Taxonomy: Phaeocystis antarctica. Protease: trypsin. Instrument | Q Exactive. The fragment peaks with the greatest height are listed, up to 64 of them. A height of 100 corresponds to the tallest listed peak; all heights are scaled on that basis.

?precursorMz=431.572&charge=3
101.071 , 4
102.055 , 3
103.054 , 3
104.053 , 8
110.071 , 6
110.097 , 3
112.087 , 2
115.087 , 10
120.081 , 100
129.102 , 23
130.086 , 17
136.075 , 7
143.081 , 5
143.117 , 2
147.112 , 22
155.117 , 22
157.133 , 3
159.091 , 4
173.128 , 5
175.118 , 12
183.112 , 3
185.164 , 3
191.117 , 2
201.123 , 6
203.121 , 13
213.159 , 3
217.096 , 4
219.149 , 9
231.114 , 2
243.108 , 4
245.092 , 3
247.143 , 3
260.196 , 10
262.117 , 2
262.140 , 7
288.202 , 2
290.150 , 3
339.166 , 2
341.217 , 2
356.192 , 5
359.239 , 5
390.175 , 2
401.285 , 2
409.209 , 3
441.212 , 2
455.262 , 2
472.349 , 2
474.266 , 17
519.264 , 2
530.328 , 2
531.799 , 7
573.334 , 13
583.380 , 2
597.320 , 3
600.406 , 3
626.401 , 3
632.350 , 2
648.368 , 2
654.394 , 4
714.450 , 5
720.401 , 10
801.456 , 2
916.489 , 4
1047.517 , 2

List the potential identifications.
VMTVRPTVFDK
Est. probability: 98%

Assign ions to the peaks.
120.081,imm F
129.102,y1-18
147.112,y1
130.086,y1-17
203.121,a2
219.149,int VF-28
104.053,imm M
531.799,y9(2+)
262.140,y2
201.123,int TV
173.128,int TV-28
597.320,y10(2+)
409.209,y3
183.112,int TV-18
247.143,int VF
231.114,b2
112.087,imm R-17

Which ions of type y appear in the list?
y1, y2, y3, y9 and y10.

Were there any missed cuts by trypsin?
No site was missed.